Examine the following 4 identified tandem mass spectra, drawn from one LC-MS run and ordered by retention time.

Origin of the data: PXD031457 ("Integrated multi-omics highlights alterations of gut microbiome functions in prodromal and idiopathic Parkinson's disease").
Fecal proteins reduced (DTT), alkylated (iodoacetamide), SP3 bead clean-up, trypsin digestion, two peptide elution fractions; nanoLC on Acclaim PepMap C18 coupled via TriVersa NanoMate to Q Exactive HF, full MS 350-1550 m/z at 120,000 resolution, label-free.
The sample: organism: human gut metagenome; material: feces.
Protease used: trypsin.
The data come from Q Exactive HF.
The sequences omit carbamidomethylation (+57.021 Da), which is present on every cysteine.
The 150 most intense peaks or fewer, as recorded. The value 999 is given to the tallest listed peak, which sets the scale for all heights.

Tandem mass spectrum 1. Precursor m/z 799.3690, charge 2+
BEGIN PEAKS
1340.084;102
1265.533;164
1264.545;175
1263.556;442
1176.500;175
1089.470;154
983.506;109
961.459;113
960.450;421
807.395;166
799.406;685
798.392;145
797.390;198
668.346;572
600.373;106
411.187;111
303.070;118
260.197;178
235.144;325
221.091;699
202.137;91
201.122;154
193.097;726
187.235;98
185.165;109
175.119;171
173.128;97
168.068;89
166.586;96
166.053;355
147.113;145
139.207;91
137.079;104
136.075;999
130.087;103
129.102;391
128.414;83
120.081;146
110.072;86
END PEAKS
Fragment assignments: y1 +R at 175.119, y6 at 668.346, y7 +E at 797.390, y8 +Y at 960.450, y11 +SSE at 1263.556, b2 +GY at 221.091, a2 at 193.097, internal LS-CO at 173.128, internal LS at 201.122, H immonium at 110.072, Y immonium at 136.075, Y immonium isotope at 137.079, y7 isotope at 798.392, y8 isotope at 961.459, y11 isotope at 1264.545, y11 2nd isotope at 1265.533
Call: GYLSSEYEGGEHLR selected as M+1
How sure: 0.99

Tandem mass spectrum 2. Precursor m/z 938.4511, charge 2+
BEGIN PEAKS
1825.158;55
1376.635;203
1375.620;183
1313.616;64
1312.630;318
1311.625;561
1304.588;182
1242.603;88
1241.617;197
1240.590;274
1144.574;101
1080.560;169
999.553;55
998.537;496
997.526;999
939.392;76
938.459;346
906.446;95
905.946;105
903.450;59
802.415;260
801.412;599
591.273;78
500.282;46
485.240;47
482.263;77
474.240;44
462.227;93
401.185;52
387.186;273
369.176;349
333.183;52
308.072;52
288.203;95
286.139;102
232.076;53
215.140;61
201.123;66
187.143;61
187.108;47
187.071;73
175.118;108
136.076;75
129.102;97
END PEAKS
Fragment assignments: y1 +R at 175.118, y3 +AS at 333.183, y4 +E at 462.227, y5 +E at 591.273, y7 +PI at 801.412, y9 +PV at 997.526, y10 +M[Oxidation] at 1144.574, y11 +C at 1304.588, y12 +A at 1375.620, b2 +AD at 187.071, b3 +V at 286.139, b4 +T at 387.186, b5 +I at 500.282, y10-CH4SO at 1080.560, y11-CH4SO at 1240.590, y12-CH4SO at 1311.625, b4-H2O at 369.176, b5-H2O at 482.263, parent-CH4SO++ at 905.946, internal TI-CO at 187.143, internal VT at 201.123, internal TI at 215.140, internal AC at 232.076, internal CM[Oxidation] at 308.072, y7 isotope at 802.415, parent-CH4SO++ isotope at 906.446, y9 isotope at 998.537, y9 2nd isotope at 999.553, y12-CH4SO isotope at 1312.630, y12-CH4SO 2nd isotope at 1313.616, y12 isotope at 1376.635
Call: ADVTIACM[Oxidation]PVPIEEASR selected as M+1
How sure: 0.99

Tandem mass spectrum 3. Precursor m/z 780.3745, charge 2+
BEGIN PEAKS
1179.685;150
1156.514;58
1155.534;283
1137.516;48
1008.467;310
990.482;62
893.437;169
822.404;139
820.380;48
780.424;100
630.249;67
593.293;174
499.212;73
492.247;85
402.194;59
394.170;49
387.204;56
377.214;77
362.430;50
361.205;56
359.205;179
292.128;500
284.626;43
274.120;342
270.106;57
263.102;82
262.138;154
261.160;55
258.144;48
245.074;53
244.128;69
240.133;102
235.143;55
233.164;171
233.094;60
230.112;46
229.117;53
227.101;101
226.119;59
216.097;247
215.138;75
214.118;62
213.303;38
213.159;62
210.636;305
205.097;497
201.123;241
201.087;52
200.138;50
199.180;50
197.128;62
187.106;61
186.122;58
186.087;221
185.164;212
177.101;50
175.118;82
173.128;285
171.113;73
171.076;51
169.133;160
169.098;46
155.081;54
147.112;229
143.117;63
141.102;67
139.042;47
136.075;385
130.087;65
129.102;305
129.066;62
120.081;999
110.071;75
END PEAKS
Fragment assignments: y1 +K at 147.112, y2 +S[Formyl] at 262.138, y3 +V at 361.205, y4 +M at 492.247, y5 +T at 593.293, y7 +TQ at 822.404, y8 +A at 893.437, y9 +D at 1008.467, y10 +F at 1155.534, b2 +FG at 205.097, b3 +S at 292.128, y1-H2O at 129.102, y1-NH3 at 130.087, y2-H2O at 244.128, y10-H2O at 1137.516, b3-H2O at 274.120, b4-H2O at 387.204, a2 at 177.101, internal SL-CO at 173.128, internal SL at 201.123, internal TQ at 230.112, internal TM at 233.094, internal LF-CO at 233.164, internal GSL-H2O at 240.133, internal GSL at 258.144, internal LF at 261.160, internal FD at 263.102, internal ATQT at 402.194, F immonium at 120.081
Call: FGSLFDATQTMVS[Formyl]K
How sure: 0.90

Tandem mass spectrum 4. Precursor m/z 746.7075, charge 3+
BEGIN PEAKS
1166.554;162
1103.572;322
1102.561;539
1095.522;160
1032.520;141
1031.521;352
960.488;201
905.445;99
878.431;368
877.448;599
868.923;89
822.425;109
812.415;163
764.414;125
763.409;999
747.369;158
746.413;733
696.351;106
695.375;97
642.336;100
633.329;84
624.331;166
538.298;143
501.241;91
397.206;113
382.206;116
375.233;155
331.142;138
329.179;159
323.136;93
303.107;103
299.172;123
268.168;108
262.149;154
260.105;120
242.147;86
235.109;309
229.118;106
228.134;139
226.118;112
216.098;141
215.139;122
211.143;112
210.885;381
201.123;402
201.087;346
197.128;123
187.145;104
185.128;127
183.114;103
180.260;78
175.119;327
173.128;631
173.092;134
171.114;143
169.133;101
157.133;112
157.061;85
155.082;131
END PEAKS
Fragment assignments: y1 +R at 175.119, y2 +S at 262.149, y3 +I at 375.233, y4 +Y at 538.298, y6 +PQ at 763.409, y6++ at 382.206, y7 +N at 877.448, y9 +AM[Oxidation] at 1095.522, y10 +A at 1166.554, y11++ +V at 633.329, b2 +EA at 201.087, b6 at 642.336, y8-CH4SO at 960.488, y9-CH4SO at 1031.521, y10-CH4SO at 1102.561, b4-H2O at 397.206, b6-H2O at 624.331, b7-H2O at 695.375, b7-NH3 at 696.351, a2 at 173.092, internal VAA at 242.147, internal NIA at 299.172, internal ITN at 329.179, internal AMQ at 331.142, y6 isotope at 764.414, y9-CH4SO isotope at 1032.520, y10-CH4SO isotope at 1103.572
Call: EAITNIAMQVAAM[Oxidation]NPQYISR selected as M+1
How sure: 0.99